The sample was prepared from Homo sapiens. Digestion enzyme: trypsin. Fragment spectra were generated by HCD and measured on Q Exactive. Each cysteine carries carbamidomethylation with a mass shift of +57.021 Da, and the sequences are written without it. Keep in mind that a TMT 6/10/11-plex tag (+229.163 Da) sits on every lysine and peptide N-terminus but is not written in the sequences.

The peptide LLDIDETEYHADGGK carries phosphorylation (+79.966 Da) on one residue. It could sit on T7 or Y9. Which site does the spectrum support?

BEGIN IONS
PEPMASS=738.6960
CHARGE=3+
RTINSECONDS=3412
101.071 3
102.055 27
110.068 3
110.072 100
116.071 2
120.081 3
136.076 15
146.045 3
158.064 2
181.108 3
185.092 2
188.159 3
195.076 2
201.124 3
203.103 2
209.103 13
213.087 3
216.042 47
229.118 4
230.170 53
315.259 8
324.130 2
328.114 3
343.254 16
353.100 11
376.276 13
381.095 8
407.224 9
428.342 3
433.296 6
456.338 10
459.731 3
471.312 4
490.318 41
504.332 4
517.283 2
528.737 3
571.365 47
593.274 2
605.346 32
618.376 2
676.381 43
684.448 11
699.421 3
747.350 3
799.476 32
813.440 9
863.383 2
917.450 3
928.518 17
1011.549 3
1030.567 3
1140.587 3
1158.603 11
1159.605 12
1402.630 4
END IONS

Y9 carries the modification: LLDIDETEY(ph)HADGGK. Looking at y7++ at 528.737 and b8 at 1158.603, the match is with Y9, not with T7.

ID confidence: 99%
Fragment assignments: immonium H (110.072), tag ion (230.170), immonium Y(ph) (216.042), b3 (571.365), y5 (676.381), y3 (490.318), b5 (799.476), y4 (605.346), immonium E (102.055), b6 (928.518), b1 (343.254), immonium Y (136.076), y1 (376.276), int HA (209.103), b8 13C (1159.605), int Y(ph)H-CO (353.100), b8 (1158.603), b4 (684.448), b2 (456.338), y6 (813.440), y6++ (407.224), int Y(ph)H (381.095), a1 (315.259), y2 (433.296), int LD (229.118), y7++ (528.737), b7-H2O (1011.549), b8-H2O (1140.587), int HA-CO (181.108), a2 (428.342), int LD-CO (201.124), int HAD (324.130)